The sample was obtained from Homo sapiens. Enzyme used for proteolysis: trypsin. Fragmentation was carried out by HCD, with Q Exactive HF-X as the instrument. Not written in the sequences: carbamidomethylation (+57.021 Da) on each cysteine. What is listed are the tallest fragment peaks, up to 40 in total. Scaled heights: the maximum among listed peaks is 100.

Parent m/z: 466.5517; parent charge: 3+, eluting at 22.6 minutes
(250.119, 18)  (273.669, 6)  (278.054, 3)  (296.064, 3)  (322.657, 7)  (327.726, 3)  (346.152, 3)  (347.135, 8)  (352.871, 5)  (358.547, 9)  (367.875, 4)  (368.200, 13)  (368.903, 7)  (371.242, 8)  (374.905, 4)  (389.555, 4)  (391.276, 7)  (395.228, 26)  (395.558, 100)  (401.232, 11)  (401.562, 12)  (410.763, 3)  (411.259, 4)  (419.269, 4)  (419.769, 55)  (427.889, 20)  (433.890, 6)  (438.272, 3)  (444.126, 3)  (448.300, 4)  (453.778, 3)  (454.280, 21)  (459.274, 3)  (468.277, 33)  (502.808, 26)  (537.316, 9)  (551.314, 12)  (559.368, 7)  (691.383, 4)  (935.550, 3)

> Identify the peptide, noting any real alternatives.
QS[Phospho]PS[Phospho]PSTR[Label:13C(6)]PIR[Label:13C(6)]
Probability correct: 99%

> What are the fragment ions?
y7++ (419.769) | y9-H3PO4++ (502.808) | y8-H3PO4++ (454.280) | y9+++ (368.200) | y6++ (371.242) | y3+ (391.276) | precursor-H3PO4+++ (433.890) | y7-NH3++ (411.259) | y5++ (327.726) | b2+ (296.064) | b2-H2O+ (278.054) | y7-H2O++ (410.763)